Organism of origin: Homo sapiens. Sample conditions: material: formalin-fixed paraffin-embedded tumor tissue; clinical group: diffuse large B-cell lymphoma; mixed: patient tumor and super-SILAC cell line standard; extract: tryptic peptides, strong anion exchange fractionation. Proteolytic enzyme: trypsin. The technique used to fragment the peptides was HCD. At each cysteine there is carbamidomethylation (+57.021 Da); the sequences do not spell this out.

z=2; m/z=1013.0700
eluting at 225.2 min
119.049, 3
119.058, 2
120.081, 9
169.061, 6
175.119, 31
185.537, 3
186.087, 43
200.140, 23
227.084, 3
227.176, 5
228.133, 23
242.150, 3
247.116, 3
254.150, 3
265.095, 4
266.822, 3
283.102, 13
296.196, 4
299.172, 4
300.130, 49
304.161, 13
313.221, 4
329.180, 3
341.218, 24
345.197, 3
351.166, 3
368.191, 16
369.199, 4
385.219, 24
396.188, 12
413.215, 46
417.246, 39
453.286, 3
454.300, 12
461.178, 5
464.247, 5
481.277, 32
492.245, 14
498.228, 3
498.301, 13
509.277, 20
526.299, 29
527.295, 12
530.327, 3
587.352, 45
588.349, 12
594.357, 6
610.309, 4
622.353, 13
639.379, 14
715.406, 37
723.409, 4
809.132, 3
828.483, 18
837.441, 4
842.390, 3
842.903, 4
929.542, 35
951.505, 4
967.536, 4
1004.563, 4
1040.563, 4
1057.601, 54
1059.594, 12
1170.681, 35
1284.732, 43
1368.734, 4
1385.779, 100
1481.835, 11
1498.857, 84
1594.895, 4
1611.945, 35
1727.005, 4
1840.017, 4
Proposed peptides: {"GQNLLLTNLQTIQGILER selected as M+1": "strong, 90%"}
Modifications: none | Calculated monoisotopic mass: 2023.1426 Da | Matched intensity: 80% | Organism: Homo sapiens | Residues the ladder does not order: G1-Q2, T11-I12
Peak identities: 175.119: y(1); 304.161: y(2); 417.246: y(3); 530.327: y(4); 587.352: y(5); 715.406: y(6); 929.542: y(8); 1057.601: y(9); 1170.681: y(10); 1284.732: y(11); 1385.779: y(12); 1498.857: y(13); 1611.945: y(14); 186.087: b(2); 300.130: b(3); 413.215: b(4); 526.299: b(5); 639.379: b(6); 1481.835: y(13)-NH3; 169.061: b(2)-NH3; 283.102: b(3)-NH3; 396.188: b(4)-NH3; 509.277: b(5)-NH3; 622.353: b(6)-NH3; 723.409: b(7)-NH3; 837.441: b(8)-NH3; 385.219: a(4); 498.301: a(5); 200.140: internal-NL-CO; 227.176: internal-LL; 228.133: internal-NL; 242.150: internal-LQ; 299.172: internal-IQG; 329.180: internal-LTN; 341.218: internal-NLL; 454.300: internal-NLLL